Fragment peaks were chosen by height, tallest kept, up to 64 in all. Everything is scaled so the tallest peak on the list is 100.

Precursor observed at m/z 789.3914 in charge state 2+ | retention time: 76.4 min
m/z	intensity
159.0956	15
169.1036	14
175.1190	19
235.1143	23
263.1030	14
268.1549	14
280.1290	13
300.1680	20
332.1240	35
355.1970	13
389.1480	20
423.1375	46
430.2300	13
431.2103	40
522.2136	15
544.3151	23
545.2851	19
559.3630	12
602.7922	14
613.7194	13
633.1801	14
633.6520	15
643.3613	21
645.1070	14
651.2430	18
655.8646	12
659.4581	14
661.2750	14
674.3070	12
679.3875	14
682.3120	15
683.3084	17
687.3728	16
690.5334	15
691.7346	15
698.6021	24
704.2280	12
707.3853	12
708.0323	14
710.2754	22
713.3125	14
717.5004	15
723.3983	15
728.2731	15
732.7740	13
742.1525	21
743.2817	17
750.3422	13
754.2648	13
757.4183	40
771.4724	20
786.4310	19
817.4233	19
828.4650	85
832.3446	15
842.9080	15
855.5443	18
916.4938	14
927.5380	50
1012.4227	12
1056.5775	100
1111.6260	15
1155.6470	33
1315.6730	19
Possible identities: {"DFC(cam)VEVANVLNAAR": "secure"}
Monoisotopic mass: 1576.7668 Da
Mass error: +0.9 ppm
Share of listed intensity explained: 37%
Residues the ladder does not order: D1-F2, N8-V9, L10-A13
Peak assignments:
ion	m/z
y1	175.12
b2	263.10
y3-NH3	300.17
int(C(cam)VE)	389.15
b3	423.14
y5	544.32
b5	651.24
y7	757.42
y8	828.47
y9	927.54
y10	1056.58
y11	1155.65
y12	1315.67

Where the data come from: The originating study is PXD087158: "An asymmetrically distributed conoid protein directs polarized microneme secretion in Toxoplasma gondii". Source species: Toxoplasma gondii ME49. Proximity-labelling proteomics in Toxoplasma gondii to map protein neighbourhoods of the inner conoid. CF5-TurboID samples were compared with cytosolic TurboID controls, and N- and C-terminal ICAT TurboID fusions were compared with matching controls, with two to three biological replicates each. Experimental condition: extract: streptavidin enrichment of biotinylated proteins, in-gel tryptic digest. Digestion: trypsin.